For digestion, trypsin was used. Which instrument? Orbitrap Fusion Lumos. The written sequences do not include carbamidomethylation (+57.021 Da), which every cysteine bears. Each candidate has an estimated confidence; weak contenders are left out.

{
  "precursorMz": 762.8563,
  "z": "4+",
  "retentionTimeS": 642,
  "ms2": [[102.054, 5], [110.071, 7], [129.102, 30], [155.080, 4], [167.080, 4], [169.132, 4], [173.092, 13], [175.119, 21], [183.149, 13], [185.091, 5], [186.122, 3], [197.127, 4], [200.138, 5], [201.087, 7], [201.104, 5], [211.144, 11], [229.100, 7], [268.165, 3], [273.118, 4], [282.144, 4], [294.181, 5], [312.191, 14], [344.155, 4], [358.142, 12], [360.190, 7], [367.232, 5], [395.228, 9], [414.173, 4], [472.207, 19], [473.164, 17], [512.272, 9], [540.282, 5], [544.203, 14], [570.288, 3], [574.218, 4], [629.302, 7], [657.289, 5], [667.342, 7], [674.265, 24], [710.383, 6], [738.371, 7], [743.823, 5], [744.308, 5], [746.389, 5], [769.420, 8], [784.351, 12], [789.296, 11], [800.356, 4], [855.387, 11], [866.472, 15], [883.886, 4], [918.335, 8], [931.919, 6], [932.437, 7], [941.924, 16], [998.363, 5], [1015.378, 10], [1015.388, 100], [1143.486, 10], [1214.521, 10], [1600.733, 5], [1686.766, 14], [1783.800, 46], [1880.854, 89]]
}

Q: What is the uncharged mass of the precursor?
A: 3047.396 Da, the result of (m/z minus 1.00728) times 4.

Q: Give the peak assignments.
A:
| m/z | ion |
|---|---|
| 102.054 | Imm-E |
| 110.071 | Imm-H |
| 167.080 | PS-H2O internal |
| 173.092 | a2 |
| 175.119 | y1 |
| 183.149 | PL-CO internal |
| 185.091 | PS internal |
| 200.138 | AK internal |
| 201.087 | b2 |
| 201.104 | PM-CO internal |
| 211.144 | PL internal |
| 229.100 | PM internal |
| 273.118 | SGQ internal |
| 282.144 | PPS internal |
| 294.181 | PLT-H2O internal |
| 312.191 | PLT internal |
| 344.155 | SGQA internal |
| 358.142 | PME internal |
| 395.228 | LPPS internal |
| 472.207 | y3 |
| 512.272 | b5 |
| 540.282 | PLTPM internal |
| 544.203 | PMEDA internal |
| 570.288 | PSLSGQ internal |
| 657.289 | PMEDAL internal |
| 674.265 | y5 |
| 743.823 | y13²⁺ |
| 789.296 | y6 |
| 800.356 | y14²⁺ |
| 883.886 | y16-NH3²⁺ |
| 918.335 | y7 |
| 931.919 | y17-H2O²⁺ |
| 998.363 | y8-NH3 |
| 1015.388 | y8 |
| 1143.486 | y9 |
| 1214.521 | y10 |
| 1783.800 | y16 |
| 1880.854 | y17 |

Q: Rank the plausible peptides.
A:
#1 AEPLTPMEDALPPSLSGQAKPEDSDCHR: 99%

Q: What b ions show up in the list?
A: b2 and b5.

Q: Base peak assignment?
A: The peak at m/z 1015.388 belongs to y8, i.e. the last 8 residues (PEDSDCHR), charge 1+.

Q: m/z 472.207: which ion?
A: Identity of m/z 472.207: y3 - the last 3 residues (CHR), charge 1+.